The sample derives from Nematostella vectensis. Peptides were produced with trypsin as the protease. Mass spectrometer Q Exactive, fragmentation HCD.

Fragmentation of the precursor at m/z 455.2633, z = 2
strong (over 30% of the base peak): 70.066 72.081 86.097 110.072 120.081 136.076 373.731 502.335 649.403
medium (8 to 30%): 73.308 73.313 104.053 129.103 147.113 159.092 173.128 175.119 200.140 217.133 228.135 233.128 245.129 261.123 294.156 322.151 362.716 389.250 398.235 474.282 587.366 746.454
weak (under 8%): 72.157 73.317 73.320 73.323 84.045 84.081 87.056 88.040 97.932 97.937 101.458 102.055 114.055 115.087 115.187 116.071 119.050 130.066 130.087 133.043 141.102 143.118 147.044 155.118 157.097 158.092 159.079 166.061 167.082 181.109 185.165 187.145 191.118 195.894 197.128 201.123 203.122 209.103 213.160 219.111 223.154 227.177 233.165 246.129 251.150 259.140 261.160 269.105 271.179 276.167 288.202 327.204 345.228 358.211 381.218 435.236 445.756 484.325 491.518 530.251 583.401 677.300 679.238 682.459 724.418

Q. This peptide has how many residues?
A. 7 residues in total.

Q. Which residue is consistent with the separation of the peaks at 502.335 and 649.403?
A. A gap of 147.068 fits phenylalanine (F), residue mass 147.068.

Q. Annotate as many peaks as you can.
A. 175.119: y1; 276.167: y2; 389.250: y3; 502.335: y4; 649.403: y5; 746.454: y6; 373.731: y6^2; 261.123: b2; 158.092: y1-NH3; 259.140: y2-NH3; 484.325: y4-H2O; 233.128: a2; 217.133: PF-CO internal; 227.177: LI internal; 233.165: FL-CO internal; 245.129: PF internal; 261.160: FL internal; 358.211: PFL internal; 70.066: immonium P; 86.097: immonium L/I; 120.081: immonium F; 136.076: immonium Y

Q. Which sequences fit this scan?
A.
- YPFLITR | confident, 99%

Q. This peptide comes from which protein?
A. FACT complex subunit SSRP1 (NEMVEDRAFT_v1g110962, A7SAG6), residues 261 to 267.

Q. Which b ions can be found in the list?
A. b2.

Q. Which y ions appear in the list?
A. y1, y2, y3, y4, y5 and y6.

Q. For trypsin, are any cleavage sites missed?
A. Count: 0.